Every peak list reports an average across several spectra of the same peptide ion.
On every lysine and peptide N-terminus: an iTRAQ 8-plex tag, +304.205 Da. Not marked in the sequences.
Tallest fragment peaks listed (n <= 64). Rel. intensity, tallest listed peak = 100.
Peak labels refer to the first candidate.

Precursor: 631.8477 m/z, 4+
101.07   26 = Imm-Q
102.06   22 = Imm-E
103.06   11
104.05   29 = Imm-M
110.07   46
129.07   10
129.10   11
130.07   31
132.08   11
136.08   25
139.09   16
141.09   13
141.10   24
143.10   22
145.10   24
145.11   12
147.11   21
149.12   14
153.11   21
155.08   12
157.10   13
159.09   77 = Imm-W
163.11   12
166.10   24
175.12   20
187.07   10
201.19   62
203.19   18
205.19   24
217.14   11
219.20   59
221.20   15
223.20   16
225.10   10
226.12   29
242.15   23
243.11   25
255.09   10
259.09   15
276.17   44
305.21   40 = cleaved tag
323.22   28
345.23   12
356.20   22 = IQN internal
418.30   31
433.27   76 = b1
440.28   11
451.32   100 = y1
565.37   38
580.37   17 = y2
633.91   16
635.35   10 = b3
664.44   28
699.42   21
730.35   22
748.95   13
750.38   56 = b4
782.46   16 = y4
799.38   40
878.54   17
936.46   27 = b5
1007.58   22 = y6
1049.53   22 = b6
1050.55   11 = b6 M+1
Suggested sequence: QMADWLIQNIPQTTEK (confidence 0.99)
Mods: only the fixed ones | Elemental formula: C98[13C]14H182N28[15N]2O33S | Matched intensity: 36% | Protein: Protein YciE (yciE, P21363) | Organism: Escherichia coli

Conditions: Organism of origin: Escherichia coli. The peptide ions were fragmented by HCD.